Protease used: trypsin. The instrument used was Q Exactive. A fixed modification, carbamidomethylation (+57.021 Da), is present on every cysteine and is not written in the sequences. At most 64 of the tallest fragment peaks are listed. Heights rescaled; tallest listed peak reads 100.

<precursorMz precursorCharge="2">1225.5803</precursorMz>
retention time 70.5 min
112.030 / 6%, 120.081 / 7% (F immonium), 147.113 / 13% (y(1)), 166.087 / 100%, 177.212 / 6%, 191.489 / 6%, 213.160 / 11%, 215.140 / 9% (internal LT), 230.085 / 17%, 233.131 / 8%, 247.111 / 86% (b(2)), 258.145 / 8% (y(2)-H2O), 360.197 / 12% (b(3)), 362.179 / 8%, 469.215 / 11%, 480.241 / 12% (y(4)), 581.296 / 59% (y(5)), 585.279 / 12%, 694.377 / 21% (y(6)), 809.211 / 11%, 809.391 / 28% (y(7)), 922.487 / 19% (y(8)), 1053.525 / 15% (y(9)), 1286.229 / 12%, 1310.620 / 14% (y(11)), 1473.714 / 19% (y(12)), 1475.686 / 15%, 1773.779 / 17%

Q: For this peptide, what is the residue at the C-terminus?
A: Lysine, i.e. K.

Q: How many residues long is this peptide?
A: The peptide has 22 residues.

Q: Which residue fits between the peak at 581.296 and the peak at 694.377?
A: The gap comes to 113.081. The residue that fits is leucine or isoleucine (L/I), residue mass 113.084.

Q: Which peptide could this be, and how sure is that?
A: VM[+15.9949]LTDTSGGVYEQMLDITGFEK 99%

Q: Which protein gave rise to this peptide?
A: Lipoprotein (TPE_0850, S6A389, Treponema pedis), residues 135 to 156.

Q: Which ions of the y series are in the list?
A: y1, y4, y5, y6, y7, y8, y9, y11 and y12.

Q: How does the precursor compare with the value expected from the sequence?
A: The expected m/z is 1225.5769, making the error +2.8 ppm.

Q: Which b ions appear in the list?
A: b2 and b3.